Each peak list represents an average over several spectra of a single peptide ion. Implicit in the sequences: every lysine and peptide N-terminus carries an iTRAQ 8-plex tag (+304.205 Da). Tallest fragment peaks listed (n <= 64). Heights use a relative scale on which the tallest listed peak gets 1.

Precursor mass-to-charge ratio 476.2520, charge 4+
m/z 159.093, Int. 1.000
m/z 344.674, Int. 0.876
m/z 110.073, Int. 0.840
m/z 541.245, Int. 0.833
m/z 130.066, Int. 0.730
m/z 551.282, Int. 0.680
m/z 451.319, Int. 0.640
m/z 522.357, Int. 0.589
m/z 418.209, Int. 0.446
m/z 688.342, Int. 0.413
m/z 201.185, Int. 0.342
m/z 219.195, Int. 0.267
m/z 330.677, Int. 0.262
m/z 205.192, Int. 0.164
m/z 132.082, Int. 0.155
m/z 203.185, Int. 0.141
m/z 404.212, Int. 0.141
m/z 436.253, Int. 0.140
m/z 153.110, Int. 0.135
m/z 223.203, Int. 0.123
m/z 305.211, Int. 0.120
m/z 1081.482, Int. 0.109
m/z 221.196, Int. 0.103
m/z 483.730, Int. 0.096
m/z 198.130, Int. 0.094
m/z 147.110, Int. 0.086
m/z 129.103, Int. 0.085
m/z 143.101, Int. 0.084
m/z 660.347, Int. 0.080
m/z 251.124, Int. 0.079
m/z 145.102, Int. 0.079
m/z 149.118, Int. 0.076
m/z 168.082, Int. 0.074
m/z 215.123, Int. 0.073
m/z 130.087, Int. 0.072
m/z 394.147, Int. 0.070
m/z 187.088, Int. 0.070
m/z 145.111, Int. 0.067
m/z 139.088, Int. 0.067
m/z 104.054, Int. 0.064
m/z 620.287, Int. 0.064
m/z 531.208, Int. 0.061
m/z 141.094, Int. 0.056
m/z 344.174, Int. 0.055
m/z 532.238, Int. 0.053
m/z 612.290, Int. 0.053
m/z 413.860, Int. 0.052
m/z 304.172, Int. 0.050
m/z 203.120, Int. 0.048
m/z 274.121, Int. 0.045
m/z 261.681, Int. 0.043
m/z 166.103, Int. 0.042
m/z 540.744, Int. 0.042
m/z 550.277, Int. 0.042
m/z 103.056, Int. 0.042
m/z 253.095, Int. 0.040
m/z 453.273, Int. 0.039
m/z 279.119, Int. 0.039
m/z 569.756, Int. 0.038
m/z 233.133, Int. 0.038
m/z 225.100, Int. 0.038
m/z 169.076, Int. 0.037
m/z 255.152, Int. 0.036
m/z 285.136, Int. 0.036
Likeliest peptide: MDHFMDWLAK
Match confidence: very strong, 99%
Molecular formula: C73[13C]14H132N20[15N]2O21S2
Share of listed intensity explained: 63%
Backbone bonds with an ion: 8 of 9
Organism: Escherichia coli
Stretches of unproven order: W7-L8
Interpreted peaks:
mz,ion
451.319,y1 +K
522.357,y2 +A
261.681,y2 2+
436.253,b1 +M
551.282,b2 +D
688.342,b3 +H
344.674,b3 2+
418.209,b4 2+ +F
483.730,b5 2+ +M
1081.482,b6 +D
541.245,b6 2+
532.238,b6-H2O 2+
660.347,a3
225.100,internal DH-CO
251.124,internal FM-CO
253.095,internal DH
279.119,internal FM
285.136,internal HF
394.147,internal FMD
531.208,internal DHFM
104.054,immonium M
110.073,immonium H
159.093,immonium W
305.211,whole tag

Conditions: In terms of species, the sample is from Escherichia coli. How were the ions fragmented? By HCD.